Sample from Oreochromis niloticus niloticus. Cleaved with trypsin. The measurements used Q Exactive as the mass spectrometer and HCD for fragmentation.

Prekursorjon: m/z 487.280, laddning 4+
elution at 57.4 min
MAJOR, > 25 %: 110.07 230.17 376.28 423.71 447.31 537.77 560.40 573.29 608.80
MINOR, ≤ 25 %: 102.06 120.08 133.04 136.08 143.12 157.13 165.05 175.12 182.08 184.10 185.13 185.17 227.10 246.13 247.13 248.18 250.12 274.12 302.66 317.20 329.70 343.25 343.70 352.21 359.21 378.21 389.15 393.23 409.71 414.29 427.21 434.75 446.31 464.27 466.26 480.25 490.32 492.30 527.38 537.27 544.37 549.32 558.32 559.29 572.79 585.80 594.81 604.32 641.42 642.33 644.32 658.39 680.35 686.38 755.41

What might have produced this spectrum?
1) [TMT6plex]-YVGHC[Carbamidomethyl]LDAAAVLAK[TMT6plex] - 0.99

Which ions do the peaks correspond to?
b7²⁺ = 537.77, y2 = 447.31, b8²⁺ = 573.29, y1 = 376.28, b9²⁺ = 608.80, imm(H) = 110.07, b5²⁺ = 423.71, y3 = 560.40, intact tag = 230.17, b4 = 686.38, imm(Y) = 136.08, imm(C(cam)) = 133.04, b10²⁺ = 644.32, b3 = 549.32, b6²⁺ = 480.25, b4²⁺ = 343.70, int. LA-CO = 157.13, a4 = 658.39, int. C[Carbamidomethyl]LD = 389.15, int. LA = 185.13, b2 = 492.30, b1 = 393.23, int. C[Carbamidomethyl]L = 274.12, int. C[Carbamidomethyl]L-CO = 246.13

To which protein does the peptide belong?
Pyruvate dehydrogenase E1 component subunit beta (PDHB, I3IV89), residues 246 to 259.

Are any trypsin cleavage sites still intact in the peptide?
Zero.

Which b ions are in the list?
b1, b2, b3, b4, b5, b6, b7, b8, b9 and b10.